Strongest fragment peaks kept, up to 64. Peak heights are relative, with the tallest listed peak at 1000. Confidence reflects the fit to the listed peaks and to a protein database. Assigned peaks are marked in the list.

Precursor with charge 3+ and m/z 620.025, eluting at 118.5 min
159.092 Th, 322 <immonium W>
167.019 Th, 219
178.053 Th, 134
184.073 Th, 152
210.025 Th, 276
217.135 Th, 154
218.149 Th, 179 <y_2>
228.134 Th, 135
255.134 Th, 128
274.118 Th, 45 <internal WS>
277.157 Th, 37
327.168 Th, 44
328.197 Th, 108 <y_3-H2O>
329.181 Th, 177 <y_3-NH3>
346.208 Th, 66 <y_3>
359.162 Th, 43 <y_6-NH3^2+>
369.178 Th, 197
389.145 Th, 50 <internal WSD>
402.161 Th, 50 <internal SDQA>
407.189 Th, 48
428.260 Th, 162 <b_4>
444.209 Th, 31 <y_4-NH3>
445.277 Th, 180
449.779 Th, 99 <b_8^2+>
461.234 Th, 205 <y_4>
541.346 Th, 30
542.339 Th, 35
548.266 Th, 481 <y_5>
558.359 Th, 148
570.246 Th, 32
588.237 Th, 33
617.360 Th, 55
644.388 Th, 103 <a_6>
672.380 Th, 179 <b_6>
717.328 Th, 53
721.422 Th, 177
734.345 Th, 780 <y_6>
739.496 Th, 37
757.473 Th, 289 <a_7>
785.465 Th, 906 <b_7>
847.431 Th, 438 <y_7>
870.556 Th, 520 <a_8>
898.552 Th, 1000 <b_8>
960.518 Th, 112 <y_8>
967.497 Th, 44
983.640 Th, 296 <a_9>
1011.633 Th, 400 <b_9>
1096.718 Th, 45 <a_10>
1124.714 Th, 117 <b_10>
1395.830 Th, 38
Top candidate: SALRPFLIILWSDQAK
Certainty: high
Alternatives: n/a
Formula: C88H140N22O22 | Protein: Plasma protease C1 inhibitor isoform X1 (LOC106609962, A0ABM3F5N5) | Position in protein: 586-601 | Taxon: Salmo salar | Precursor neutral mass: 1857.053 Da | Termini: one end was not made by the enzyme | Stretches of unproven order: S1-R4, P5-F6, A15-K16

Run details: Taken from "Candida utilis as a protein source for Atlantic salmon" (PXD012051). Derived from Salmo salar. Recorded for this sample: material: blood plasma. Enzymatic digestion was performed using trypsin. Data were collected on Q Exactive.